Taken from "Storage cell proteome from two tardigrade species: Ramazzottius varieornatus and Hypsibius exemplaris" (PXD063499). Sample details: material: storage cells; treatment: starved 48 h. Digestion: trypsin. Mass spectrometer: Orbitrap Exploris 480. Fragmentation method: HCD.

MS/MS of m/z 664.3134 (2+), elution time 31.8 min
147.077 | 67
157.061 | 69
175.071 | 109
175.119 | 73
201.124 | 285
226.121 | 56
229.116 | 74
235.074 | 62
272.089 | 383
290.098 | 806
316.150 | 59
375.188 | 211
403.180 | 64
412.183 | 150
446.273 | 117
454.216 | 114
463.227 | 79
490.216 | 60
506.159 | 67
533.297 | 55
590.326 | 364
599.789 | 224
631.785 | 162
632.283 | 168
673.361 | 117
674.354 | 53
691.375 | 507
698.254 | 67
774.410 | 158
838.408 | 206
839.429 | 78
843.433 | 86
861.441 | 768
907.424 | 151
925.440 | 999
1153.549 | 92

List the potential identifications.
SSDISM(+15.99)TGSATVR, 0.99

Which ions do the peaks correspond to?
925.440	y9
290.098	b3
861.441	y9-CH4SO
691.375	y7
272.089	b3-H2O
590.326	y6
201.124	IS internal
375.188	a4
838.408	y8
774.410	y8-CH4SO
907.424	y9-H2O
673.361	y7-H2O
446.273	y4
454.216	y9-H2O 2+
175.071	b2
1153.549	y11
463.227	y9 2+
229.116	DI internal
175.119	y1
157.061	b2-H2O
147.077	a2
403.180	b4
235.074	SM(+15.99) internal
490.216	b5
316.150	SDI internal
533.297	y5
674.354	y7-NH3

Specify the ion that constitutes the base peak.
The peak at m/z 925.440 belongs to y9, i.e. the last 9 residues (SMTGSATVR), charge 1+.

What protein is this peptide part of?
LRAT domain-containing protein (RvY_14594-1, A0A1D1VTI9, Ramazzottius varieornatus), residues 116 to 128.

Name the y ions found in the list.
y1, y4, y5, y6, y7, y8, y9 and y11.

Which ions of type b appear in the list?
b2, b3, b4 and b5.